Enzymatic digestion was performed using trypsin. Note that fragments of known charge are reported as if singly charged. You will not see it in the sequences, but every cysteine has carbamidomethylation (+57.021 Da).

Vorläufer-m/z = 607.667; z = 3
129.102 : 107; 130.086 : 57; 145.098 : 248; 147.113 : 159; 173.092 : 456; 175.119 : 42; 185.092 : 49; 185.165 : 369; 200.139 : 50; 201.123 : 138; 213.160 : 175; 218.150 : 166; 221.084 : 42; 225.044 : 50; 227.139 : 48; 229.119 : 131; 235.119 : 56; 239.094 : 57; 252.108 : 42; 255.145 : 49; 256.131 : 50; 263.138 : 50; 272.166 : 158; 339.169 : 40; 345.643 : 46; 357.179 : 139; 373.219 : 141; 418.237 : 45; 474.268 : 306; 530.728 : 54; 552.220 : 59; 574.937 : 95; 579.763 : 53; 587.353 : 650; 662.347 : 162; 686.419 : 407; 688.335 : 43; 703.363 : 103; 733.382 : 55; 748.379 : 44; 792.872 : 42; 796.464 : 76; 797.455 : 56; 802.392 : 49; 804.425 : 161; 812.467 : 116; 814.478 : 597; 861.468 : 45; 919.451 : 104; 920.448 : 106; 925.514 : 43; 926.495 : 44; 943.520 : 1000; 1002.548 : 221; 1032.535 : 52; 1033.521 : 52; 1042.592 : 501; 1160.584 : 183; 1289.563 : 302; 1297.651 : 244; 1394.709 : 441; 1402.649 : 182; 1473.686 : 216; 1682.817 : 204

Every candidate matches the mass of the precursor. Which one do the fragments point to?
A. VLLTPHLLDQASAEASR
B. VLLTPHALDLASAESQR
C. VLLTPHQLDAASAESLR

VLLTPHQLDAASAESLR, option C. b and y ions that find a matching peak: 7 for A, 8 for B and 12 for C.

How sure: firm, 99%
Assignments: 175.119 y1, 662.347 y6, 733.382 y7, 804.425 y8, 919.451 y9, 1032.535 y10, 1160.584 y11, 1297.651 y12, 1394.709 y13, 748.379 y14^2+, 861.468 y16^2+, 213.160 b2, 185.165 a2, 357.179 QLD internal, 920.448 y9 isotope